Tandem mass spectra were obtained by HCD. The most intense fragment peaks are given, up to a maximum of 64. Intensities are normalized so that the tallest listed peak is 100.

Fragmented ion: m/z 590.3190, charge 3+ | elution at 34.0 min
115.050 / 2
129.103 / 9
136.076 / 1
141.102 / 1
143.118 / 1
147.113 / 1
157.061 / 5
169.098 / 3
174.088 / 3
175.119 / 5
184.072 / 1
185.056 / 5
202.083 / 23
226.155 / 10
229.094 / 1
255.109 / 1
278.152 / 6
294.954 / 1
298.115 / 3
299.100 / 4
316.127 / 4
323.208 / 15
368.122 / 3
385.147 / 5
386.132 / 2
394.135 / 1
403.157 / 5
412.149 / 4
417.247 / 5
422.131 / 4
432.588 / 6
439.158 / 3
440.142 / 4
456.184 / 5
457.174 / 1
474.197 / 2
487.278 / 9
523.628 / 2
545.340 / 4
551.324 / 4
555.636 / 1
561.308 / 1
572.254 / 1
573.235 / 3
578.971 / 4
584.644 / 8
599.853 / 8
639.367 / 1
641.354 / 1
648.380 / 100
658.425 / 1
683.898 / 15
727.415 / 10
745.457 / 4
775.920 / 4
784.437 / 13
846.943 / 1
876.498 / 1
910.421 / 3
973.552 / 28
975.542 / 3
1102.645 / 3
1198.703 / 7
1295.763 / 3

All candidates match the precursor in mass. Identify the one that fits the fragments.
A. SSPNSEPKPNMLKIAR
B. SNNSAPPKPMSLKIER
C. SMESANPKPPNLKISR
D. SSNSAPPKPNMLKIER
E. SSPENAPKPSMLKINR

Choice B (SNNSAPPKPMSLKIER).

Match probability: 0.99
Identified fragments: internal-AP-CO at 141.102 | internal-AP at 169.098 | a2+ at 174.088 | y1+ at 175.119 | b2-H2O+ at 184.072 | b2-NH3+ at 185.056 | b2+ at 202.083 | internal-PK at 226.155 | internal-NN at 229.094 | b3-H2O+ at 298.115 | b3-NH3+ at 299.100 | b3+ at 316.127 | internal-PPK at 323.208 | b4-H2O+ at 385.147 | b4-NH3+ at 386.132 | b4+ at 403.157 | y3+ at 417.247 | b5-H2O+ at 456.184 | b5+ at 474.197 | y8++ at 487.278 | y4+ at 545.340 | y9++ at 551.324 | y15+++ at 561.308 | precursor-NH3+++ at 584.644 | y10++ at 599.853 | y11++ at 648.380 | y5+ at 658.425 | y12++ at 683.898 | y13++ at 727.415 | y6+ at 745.457 | y14-NH3++ at 775.920 | y14++ at 784.437 | y7+ at 876.498 | y8+ at 973.552 | y10+ at 1198.703 | y11+ at 1295.763